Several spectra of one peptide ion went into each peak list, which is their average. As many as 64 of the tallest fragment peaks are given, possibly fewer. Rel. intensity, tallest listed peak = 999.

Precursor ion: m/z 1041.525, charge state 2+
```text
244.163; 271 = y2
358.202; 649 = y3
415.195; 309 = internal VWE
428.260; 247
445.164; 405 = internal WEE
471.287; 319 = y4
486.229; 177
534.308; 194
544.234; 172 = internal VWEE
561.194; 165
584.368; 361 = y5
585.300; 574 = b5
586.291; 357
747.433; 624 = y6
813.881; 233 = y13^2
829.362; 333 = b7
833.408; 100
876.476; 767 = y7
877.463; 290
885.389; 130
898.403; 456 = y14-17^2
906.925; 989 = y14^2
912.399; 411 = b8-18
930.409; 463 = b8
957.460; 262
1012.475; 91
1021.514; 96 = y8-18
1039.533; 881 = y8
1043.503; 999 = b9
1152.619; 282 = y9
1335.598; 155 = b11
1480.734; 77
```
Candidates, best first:
1. AVVWEEDTLYEYLLNPK, confident
Mods: none; Calculated monoisotopic mass: 2081.0357 Da; Residues whose order the peaks leave open: A1-V3, E6-D7, P16-K17

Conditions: The sample was taken from Zea mays. Fragmentation by CID.